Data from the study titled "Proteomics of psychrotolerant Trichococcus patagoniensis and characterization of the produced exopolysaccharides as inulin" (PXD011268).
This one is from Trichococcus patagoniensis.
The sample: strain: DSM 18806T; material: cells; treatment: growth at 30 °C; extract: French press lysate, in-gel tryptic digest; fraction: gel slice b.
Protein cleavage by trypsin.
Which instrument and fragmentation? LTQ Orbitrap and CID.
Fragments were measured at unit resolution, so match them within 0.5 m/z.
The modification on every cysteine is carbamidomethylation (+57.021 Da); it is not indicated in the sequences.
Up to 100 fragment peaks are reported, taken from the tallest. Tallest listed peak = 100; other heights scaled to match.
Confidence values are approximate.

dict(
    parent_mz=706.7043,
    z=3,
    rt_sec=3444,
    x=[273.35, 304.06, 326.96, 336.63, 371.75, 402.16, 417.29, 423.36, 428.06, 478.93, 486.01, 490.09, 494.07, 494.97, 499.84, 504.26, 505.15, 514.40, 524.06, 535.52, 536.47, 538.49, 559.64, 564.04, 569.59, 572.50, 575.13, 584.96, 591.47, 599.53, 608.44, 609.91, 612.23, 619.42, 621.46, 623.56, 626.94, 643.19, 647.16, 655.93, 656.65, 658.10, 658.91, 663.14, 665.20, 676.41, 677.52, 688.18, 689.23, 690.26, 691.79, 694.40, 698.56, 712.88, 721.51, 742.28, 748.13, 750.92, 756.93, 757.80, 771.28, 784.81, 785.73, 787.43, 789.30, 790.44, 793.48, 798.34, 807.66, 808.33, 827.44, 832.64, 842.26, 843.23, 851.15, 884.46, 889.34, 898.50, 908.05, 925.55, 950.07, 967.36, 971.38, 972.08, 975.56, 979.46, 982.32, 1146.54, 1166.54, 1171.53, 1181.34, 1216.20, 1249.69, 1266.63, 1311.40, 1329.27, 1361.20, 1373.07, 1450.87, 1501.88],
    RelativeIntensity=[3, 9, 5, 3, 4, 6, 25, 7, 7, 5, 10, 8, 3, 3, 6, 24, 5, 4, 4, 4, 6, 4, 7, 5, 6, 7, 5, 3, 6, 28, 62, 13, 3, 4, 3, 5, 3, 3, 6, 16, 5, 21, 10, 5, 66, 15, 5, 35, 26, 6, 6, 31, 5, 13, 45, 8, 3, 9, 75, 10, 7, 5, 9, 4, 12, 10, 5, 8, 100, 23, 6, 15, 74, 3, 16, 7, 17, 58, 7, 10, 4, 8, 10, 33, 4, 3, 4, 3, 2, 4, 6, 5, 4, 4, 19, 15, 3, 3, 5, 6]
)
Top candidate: DLHAEYMATIALIATSIER (prob. 0.90)
Chemical formula: C93H152N24O30S
Backbone bonds with an ion: 5 of 18
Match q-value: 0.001
Protein's organism: Trichococcus patagoniensis
Residues whose order the peaks leave open: D1-L12, A14-T15, E18-R19
What each peak is: b15++ = 807.66 | b7-H2O+ or b16-H2O++ = 842.26 | b12++ = 665.20 | y3+ = 417.29 | y4+ = 504.26 | y6+ = 676.41 | y15-H2O++ = 832.64 | b13-H2O++ = 712.88 | y7+ = 789.30 | y2+ = 304.06 | b17++ = 908.05 | y6+ isotope = 677.52 | y4+ isotope = 505.15